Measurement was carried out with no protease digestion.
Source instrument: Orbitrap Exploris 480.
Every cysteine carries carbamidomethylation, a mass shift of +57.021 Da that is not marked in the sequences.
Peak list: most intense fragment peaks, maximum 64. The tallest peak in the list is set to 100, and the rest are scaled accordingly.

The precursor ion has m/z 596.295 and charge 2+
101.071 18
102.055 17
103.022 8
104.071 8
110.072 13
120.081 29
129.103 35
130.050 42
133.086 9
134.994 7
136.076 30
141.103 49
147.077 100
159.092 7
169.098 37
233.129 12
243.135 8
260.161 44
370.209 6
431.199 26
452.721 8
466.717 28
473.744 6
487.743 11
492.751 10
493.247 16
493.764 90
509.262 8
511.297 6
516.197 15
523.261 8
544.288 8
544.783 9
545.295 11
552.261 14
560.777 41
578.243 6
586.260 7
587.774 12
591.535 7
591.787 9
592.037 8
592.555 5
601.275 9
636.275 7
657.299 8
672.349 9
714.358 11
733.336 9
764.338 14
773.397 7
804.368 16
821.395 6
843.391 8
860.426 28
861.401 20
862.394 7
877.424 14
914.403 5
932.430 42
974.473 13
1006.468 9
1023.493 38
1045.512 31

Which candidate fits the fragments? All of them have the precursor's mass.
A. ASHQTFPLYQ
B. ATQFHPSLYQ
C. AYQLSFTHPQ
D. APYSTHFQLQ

Best fit: D
Matched b and y ions: 4 for A, 4 for B, 4 for C and 14 for D.

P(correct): 0.99
Peak identities:
m/z 147.077: y_1+
m/z 260.161: y_2+
m/z 672.349: y_5+
m/z 773.397: y_6+
m/z 860.426: y_7+
m/z 1023.493: y_8+
m/z 560.777: y_9++
m/z 169.098: b_2+
m/z 657.299: b_6+
m/z 804.368: b_7+
m/z 932.430: b_8+
m/z 466.717: b_8++
m/z 1045.512: b_9+
m/z 523.261: b_9++
m/z 130.050: y_1-NH3+
m/z 243.135: y_2-NH3+
m/z 370.209: y_3-H2O+
m/z 1006.468: y_8-NH3+
m/z 552.261: y_9-NH3++
m/z 141.103: a_2+
m/z 586.260: int(PYSTH)
m/z 733.336: int(PYSTHF)
m/z 101.071: imm. Q
m/z 110.072: imm. H
m/z 120.081: imm. F
m/z 136.076: imm. Y